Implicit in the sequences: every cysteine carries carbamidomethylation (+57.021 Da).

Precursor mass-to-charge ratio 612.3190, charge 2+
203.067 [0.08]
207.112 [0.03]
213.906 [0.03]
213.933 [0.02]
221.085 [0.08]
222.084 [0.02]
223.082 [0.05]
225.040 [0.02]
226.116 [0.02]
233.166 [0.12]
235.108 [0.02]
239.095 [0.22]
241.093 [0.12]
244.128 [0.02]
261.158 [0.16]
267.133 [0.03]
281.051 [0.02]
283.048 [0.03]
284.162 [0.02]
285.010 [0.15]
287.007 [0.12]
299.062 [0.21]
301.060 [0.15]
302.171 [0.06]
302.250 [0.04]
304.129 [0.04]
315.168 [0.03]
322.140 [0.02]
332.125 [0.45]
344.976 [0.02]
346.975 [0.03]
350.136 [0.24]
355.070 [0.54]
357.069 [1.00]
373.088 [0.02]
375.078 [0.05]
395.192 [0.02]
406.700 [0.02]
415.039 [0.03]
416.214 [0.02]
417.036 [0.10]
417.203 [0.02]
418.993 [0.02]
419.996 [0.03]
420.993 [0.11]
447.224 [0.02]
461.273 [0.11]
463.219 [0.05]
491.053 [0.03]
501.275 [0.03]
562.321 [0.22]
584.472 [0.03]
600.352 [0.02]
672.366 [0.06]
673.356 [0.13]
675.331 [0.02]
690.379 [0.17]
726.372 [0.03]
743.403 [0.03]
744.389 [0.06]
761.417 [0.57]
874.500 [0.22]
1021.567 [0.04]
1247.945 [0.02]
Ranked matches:
1. DSFLAQTK[+72.0211]NK (high)
Mods: lactylation on K8
Molecular formula: C53H86N14O19
Monoisotopic mass: 1222.6194 Da
Precursor mass error: +3.3 ppm
Fragment assignments:
- 203.07: b_2
- 244.13: y_2-NH3
- 261.16: y_2
- 322.14: a_3
- 332.13: b_3-H2O
- 350.14: b_3
- 416.21: internal TK[+72.0211]N
- 461.27: y_3
- 463.22: b_4
- 562.32: y_4
- 672.37: y_5-H2O
- 673.36: y_5-NH3
- 690.38: y_5
- 743.40: y_6-H2O
- 744.39: y_6-NH3
- 761.42: y_6
- 874.50: y_7
- 1021.57: y_8

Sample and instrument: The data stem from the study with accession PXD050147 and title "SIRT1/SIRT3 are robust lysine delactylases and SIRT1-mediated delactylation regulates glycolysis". Species sampled: Homo sapiens. Conditions of this sample: strain: HepG2; material: cells; health: hepatoblastoma; genotype: SIRT1 knockout; extract: lysine lactylation peptide enrichment (pan anti-Kla). Digest: trypsin. Fragmentation by HCD; spectra measured on Q Exactive HF.